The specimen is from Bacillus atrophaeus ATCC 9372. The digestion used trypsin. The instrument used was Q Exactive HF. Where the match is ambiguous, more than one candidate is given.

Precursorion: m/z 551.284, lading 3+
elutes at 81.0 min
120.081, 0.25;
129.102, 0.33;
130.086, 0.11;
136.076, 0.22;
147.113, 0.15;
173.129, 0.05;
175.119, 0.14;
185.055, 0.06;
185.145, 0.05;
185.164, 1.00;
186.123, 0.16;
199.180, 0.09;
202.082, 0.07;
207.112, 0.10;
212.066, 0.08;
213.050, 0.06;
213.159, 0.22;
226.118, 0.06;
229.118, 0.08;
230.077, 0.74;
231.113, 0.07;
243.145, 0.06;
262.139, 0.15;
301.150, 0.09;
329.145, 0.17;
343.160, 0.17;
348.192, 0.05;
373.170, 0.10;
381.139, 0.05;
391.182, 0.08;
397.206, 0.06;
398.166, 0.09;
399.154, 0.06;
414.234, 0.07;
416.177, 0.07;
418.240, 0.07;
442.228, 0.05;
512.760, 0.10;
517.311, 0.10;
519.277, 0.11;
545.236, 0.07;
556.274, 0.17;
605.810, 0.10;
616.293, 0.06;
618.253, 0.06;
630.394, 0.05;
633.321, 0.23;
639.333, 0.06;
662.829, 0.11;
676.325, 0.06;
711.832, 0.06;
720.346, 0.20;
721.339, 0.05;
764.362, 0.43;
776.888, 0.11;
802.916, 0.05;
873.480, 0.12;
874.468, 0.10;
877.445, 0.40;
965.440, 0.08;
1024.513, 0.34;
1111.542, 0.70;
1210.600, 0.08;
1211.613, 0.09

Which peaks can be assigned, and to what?
120.081 imm(F), 129.102 y1-18, 130.086 y1-17, 147.113 y1, 185.164 a2, 202.082 internal-DN-28, 213.159 b2, 229.118 internal-LD, 230.077 internal-DN, 243.145 internal-NK, 262.139 y2, 301.150 internal-NVS, 329.145 internal-DNV, 343.160 internal-LDN, 348.192 internal-SFI, 373.170 y3-18, 391.182 y3, 414.234 a4, 416.177 internal-DNVS, 442.228 b4, 512.760 y8^2, 519.277 y4, 556.274 y9^2, 605.810 y10^2, 616.293 y5-17, 633.321 y5, 662.829 y11^2, 711.832 y12-17^2, 720.346 y12^2, 764.362 y6, 776.888 y13^2, 877.445 y7, 1024.513 y8, 1111.542 y9, 1210.600 y10, 1211.613 y10 M+1

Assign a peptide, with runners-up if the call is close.
#1 VLDNVSFIMNKEDK - near certain

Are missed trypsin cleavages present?
The count is 1, after K11.